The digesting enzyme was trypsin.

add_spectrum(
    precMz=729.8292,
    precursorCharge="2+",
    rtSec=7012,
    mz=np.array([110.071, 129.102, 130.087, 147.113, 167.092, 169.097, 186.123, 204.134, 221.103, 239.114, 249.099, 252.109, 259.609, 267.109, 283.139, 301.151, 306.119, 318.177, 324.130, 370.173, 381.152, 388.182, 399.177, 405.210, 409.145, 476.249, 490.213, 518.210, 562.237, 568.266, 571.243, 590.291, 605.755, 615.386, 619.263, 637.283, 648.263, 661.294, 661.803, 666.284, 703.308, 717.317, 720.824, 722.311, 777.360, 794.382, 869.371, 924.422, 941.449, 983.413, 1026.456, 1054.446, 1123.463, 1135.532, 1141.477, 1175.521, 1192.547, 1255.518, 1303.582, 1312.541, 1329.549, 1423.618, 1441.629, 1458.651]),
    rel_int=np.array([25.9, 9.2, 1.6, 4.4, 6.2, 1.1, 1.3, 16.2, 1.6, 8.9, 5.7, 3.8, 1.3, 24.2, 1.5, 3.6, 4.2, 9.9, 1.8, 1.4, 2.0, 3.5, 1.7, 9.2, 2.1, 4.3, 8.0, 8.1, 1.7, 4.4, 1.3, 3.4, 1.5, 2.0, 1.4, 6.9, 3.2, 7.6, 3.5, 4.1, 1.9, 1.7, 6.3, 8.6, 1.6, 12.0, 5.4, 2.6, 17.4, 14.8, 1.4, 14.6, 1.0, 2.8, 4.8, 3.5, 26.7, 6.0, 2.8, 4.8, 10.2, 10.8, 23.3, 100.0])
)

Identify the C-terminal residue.
It is lysine (K).

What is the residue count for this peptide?
It contains 13 residues.

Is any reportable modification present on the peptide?
Yes. To report: carbamidomethylation on H4.

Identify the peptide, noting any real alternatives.
HEGH[Carbamidomethyl]FGFNASNGK (90%)

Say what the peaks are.
precursor: 1458.651
y11: 1192.547
imm. H: 110.071
b2: 267.109
y9: 941.449
y2: 204.134
b8: 983.413
b9: 1054.446
y8: 794.382
y3: 318.177
y4: 405.210
y1-H2O: 129.102
a2: 239.114
b6: 722.311
b4: 518.210
a4: 490.213
y12²⁺: 661.294
precursor-H2O²⁺: 720.824
b11: 1255.518
b2-H2O: 249.099
b7: 869.371
b10: 1141.477
b12: 1312.541
y10²⁺: 568.266
y1: 147.113
y5: 476.249
b3-H2O: 306.119
int GH[Carbamidomethyl]: 252.109
y3-NH3: 301.151
y4-NH3: 388.182
y11-NH3: 1175.521
y6: 590.291
b12-NH3²⁺: 648.263
y12-H2O: 1303.582
y10: 1135.532
y9-NH3: 924.422
int EGH[Carbamidomethyl]: 381.152
b3: 324.130
b10-H2O²⁺: 562.237
int GH[Carbamidomethyl]F: 399.177
y1-NH3: 130.087
y8-NH3: 777.360
a9: 1026.456
b11-H2O²⁺: 619.263
b10²⁺: 571.243
y2-H2O: 186.123
b10-H2O: 1123.463

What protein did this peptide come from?
Chaperonin GroEL (groEL, P42383, Helicobacter pylori), residues 469 to 481.

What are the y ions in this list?
y1, y2, y3, y4, y5, y6, y8, y9, y10, y11 and y12.

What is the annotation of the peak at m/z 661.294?
m/z 661.294 is due to y12²⁺, that is, the last 12 residues (EGHFGFNASNGK), charge 2+.